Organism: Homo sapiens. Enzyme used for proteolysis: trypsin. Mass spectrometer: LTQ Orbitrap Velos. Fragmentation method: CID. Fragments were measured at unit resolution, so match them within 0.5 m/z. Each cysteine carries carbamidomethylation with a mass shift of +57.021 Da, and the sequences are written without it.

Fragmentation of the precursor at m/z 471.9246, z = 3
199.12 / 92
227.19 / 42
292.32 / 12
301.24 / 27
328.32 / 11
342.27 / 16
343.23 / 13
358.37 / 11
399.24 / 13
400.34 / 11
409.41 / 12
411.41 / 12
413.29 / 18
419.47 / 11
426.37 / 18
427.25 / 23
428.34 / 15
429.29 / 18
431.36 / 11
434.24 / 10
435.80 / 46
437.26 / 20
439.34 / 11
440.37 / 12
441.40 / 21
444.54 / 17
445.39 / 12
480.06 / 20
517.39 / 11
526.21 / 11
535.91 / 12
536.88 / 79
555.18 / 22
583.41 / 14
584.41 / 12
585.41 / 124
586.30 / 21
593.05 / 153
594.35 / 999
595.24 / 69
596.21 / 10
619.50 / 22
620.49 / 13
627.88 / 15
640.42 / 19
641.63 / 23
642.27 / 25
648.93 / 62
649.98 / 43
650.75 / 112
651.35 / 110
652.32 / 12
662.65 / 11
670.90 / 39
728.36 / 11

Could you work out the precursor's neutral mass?
1412.752 Da [(m/z − 1.00728) × 3].

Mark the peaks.
536.88 y8++ | 594.35 y9++ +D | 650.75 y10++ +L | 227.19 b2+ +LL | 585.41 y9-H2O++ | 199.12 a2+ | 427.25 a4+

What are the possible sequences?
LLDIACWIHHK[+8.0142] 99%

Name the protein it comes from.
Cathepsin D (CTSD, P07339), residues 112 to 122.